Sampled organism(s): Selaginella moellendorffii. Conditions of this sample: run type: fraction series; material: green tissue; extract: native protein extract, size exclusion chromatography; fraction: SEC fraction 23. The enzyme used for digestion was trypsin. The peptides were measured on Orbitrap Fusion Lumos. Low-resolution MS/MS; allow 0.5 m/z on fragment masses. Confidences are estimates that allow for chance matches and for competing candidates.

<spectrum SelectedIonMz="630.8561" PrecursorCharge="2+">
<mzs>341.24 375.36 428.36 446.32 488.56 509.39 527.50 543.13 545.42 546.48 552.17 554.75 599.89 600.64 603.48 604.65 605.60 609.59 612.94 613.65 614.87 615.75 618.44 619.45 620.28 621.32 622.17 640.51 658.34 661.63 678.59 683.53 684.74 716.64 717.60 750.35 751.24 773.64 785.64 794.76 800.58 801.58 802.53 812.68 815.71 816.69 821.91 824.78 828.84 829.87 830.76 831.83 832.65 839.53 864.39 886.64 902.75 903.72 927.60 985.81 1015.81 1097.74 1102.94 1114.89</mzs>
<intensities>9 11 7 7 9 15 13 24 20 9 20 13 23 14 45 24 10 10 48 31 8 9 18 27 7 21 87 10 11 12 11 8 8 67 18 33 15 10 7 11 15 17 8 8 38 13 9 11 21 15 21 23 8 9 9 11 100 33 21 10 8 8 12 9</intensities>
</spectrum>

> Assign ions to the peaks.
902.75 -> y_8, 622.17 -> parent-H2O 2+, 716.64 -> y_6, 603.48 -> y_5, 815.71 -> y_7, 903.72 -> y_8 isotope, 604.65 -> y_5 isotope, 552.17 -> y_10 2+, 545.42 -> b_6, 717.60 -> y_6 isotope, 816.69 -> y_7 isotope, 527.50 -> b_6-H2O, 1102.94 -> y_10, 886.64 -> b_9, 375.36 -> y_3, 773.64 -> b_8, 985.81 -> b_10, 640.51 -> b_7-H2O, 488.56 -> y_4, 1114.89 -> b_11, 546.48 -> b_6 isotope, 1015.81 -> y_9, 1097.74 -> b_11-NH3, 446.32 -> b_5, 428.36 -> b_5-H2O

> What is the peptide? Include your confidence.
GTSISVLDIVEK, probability 0.99